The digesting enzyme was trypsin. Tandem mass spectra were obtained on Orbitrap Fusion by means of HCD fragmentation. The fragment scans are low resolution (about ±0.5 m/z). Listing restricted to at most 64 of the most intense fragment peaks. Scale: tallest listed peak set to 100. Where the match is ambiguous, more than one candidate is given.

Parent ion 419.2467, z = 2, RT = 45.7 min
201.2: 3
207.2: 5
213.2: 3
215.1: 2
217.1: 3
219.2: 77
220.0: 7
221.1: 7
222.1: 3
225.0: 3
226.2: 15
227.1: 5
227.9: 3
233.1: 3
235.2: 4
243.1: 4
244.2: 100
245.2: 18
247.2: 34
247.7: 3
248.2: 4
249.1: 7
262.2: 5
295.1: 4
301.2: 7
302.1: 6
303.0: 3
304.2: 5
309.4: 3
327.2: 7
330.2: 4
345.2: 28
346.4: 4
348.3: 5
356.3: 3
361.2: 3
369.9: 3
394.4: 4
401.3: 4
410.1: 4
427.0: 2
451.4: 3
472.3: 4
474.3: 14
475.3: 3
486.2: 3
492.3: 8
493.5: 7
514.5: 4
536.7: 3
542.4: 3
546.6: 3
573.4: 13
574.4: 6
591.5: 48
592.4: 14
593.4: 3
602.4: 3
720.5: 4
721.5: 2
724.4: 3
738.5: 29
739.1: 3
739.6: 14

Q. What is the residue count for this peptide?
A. 7 residues long.

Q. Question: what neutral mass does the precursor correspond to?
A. 836.479 Da. Working: subtract the proton mass 1.00728 from the m/z, then multiply by 2.

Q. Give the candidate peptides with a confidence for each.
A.
#1 VFVFTPK (confidence 0.99)

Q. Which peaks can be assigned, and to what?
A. {"219.2": "a2", "226.2": "y2-H2O", "244.2": "y2", "247.2": "b2", "345.2": "y3", "474.3": "y4-H2O", "492.3": "y4", "573.4": "y5-H2O", "591.5": "y5", "592.4": "y5 M+1", "720.5": "y6-H2O", "738.5": "y6"}